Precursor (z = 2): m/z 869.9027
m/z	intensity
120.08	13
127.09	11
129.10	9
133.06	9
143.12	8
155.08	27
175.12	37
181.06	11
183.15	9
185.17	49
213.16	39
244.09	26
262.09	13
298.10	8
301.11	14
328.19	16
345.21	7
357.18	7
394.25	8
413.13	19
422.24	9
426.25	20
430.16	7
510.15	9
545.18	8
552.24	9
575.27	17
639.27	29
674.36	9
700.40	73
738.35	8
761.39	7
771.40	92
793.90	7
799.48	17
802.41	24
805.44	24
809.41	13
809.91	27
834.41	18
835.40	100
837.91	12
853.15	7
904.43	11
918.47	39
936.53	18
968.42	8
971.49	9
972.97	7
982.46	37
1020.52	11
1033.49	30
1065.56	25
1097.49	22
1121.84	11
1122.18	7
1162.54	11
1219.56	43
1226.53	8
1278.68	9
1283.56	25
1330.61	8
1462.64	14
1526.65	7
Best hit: VLDQGEDFPVSEM[Oxidation]TR
ID confidence: confident
Modified residues: oxidation on M13
Formula: C73H115N19O28S
Mass error: +1.7 ppm
Explained intensity: 54%
Bonds covered: 11 of 14
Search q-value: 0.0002
Protein: Endoplasmic reticulum resident protein 29 (ERP29, A0A8C0P2T5)
Location: 209-223
Neutral mass: 1737.791 Da
Stretches of unproven order: V1-L2, E12-T14
Labelled peaks:
* 120.08 = imm(F)
* 175.12 = y1
* 185.17 = a2
* 213.16 = b2
* 301.11 = internal-DQG
* 328.19 = b3
* 357.18 = internal-LDQ
* 430.16 = internal-DQGE
* 552.24 = y4
* 575.27 = y5-CH4SO
* 639.27 = y5
* 738.35 = y6
* 771.40 = y7-CH4SO
* 835.40 = y7
* 918.47 = y8-CH4SO
* 982.46 = y8
* 1033.49 = y9-CH4SO
* 1097.49 = y9
* 1162.54 = y10-CH4SO
* 1219.56 = y11-CH4SO
* 1226.53 = y10
* 1283.56 = y11
* 1462.64 = y13-CH4SO
* 1526.65 = y13

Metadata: The sample under study is from Canis lupus familiaris. The peptides result from digestion with trypsin. Data acquired on Q Exactive Plus.